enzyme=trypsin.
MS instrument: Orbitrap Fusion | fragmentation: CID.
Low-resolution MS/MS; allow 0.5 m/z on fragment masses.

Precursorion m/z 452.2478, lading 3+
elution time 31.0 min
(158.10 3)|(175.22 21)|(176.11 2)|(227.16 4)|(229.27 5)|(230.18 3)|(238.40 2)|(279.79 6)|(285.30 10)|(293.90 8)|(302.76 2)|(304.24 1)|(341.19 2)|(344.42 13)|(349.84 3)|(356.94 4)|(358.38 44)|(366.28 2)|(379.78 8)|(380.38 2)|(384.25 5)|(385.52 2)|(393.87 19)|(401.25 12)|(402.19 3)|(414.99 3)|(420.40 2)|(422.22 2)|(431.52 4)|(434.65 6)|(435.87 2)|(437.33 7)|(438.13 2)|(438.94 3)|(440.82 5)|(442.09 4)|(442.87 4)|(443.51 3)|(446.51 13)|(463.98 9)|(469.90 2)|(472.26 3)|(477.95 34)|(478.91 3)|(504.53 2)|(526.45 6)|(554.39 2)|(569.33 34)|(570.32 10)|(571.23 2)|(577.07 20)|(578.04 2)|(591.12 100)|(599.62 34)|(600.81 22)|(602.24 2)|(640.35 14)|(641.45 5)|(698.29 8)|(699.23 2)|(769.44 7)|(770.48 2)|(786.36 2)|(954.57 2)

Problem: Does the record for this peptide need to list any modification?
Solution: Yes. To be listed: a TMT 6/10/11-plex tag on the N-terminus.

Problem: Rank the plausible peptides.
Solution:
1. (+229.16)-AREEAPAPER, almost certain, 99%

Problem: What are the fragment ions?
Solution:
591.12 → b9++
358.38 → b4++
477.95 → b7++
569.33 → y5+
175.22 → y1+
393.87 → b5++
640.35 → y6+
446.51 → precursor-H2O+++
401.25 → y3+
285.30 → y5++
570.32 → y5+ isotope
769.44 → y7+
526.45 → b8++
229.27 → b2++
641.45 → y6+ isotope
384.25 → y3-NH3+
158.10 → y1-NH3+
402.19 → y3+ isotope
472.26 → y4+
770.48 → y7+ isotope
954.57 → b7+
786.36 → b5+
304.24 → y2+

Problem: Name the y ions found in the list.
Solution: y1, y2, y3, y4, y5, y6 and y7.

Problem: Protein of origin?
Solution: PARP-type domain-containing protein (PAPYR_1744, A0ABQ8USX8), residues 105 to 114.

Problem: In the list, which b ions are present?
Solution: b2, b4, b5, b7, b8 and b9.

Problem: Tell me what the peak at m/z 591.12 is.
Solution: That's b9++ at m/z 591.12, in other words the first 9 residues (AREEAPAPE), charge 2+.